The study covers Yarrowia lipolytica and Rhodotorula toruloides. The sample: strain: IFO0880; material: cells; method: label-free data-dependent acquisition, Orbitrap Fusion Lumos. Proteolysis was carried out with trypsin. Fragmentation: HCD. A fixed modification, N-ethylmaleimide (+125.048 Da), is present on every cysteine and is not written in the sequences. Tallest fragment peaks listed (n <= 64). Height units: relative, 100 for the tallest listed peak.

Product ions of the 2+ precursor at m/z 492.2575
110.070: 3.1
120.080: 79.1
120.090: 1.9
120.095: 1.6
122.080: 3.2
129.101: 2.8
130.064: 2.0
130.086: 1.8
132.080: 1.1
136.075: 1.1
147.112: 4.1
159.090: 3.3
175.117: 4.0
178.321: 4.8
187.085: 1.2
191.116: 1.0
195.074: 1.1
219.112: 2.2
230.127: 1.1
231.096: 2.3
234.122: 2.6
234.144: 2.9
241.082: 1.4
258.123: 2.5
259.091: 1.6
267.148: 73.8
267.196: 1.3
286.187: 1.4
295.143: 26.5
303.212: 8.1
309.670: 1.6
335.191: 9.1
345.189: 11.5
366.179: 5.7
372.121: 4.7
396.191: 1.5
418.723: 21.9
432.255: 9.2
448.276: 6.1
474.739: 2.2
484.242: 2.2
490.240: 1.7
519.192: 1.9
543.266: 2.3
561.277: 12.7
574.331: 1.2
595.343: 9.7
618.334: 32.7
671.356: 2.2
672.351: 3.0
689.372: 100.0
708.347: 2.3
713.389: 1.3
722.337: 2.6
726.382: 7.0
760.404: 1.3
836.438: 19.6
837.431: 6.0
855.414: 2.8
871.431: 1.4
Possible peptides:
#1 FFAWERK (99%)
Mods: none | Monoisotopic mass: 982.5025 Da | Cleavages seen: 6 of 6 | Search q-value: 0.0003 | Residues the ladder does not order: none
Peak annotations:
110.070: 3.1 unassigned
120.080: 79.1 imm F
120.090: 1.9 unassigned
120.095: 1.6 unassigned
122.080: 3.2 unassigned
129.101: 2.8 y1-H2O
130.064: 2.0 unassigned
130.086: 1.8 y1-NH3
132.080: 1.1 unassigned
136.075: 1.1 unassigned
147.112: 4.1 y1
159.090: 3.3 imm W
175.117: 4.0 unassigned
178.321: 4.8 unassigned
187.085: 1.2 unassigned
191.116: 1.0 int(FA-CO)
195.074: 1.1 unassigned
219.112: 2.2 int(FA)
230.127: 1.1 int(AW-CO)
231.096: 2.3 unassigned
234.122: 2.6 unassigned
234.144: 2.9 unassigned
241.082: 1.4 unassigned
258.123: 2.5 int(AW)
259.091: 1.6 unassigned
267.148: 73.8 a2
267.196: 1.3 unassigned
286.187: 1.4 y2-NH3
295.143: 26.5 b2
303.212: 8.1 y2
309.670: 1.6 y4^2
335.191: 9.1 unassigned
345.189: 11.5 y5^2
366.179: 5.7 b3
372.121: 4.7 unassigned
396.191: 1.5 unassigned
418.723: 21.9 y6^2
432.255: 9.2 y3
448.276: 6.1 unassigned
474.739: 2.2 unassigned
484.242: 2.2 unassigned
490.240: 1.7 unassigned
519.192: 1.9 unassigned
543.266: 2.3 int(AWER)
561.277: 12.7 unassigned
574.331: 1.2 unassigned
595.343: 9.7 unassigned
618.334: 32.7 y4
671.356: 2.2 y5-H2O
672.351: 3.0 unassigned
689.372: 100.0 y5
708.347: 2.3 unassigned
713.389: 1.3 unassigned
722.337: 2.6 unassigned
726.382: 7.0 unassigned
760.404: 1.3 unassigned
836.438: 19.6 y6
837.431: 6.0 unassigned
855.414: 2.8 unassigned
871.431: 1.4 unassigned
Likely also present: EEMFITSK/2 at m/z 492.74, with y2 234.14, b2 259.09, y3 335.19, y4 448.28, y5 595.34, y6 726.38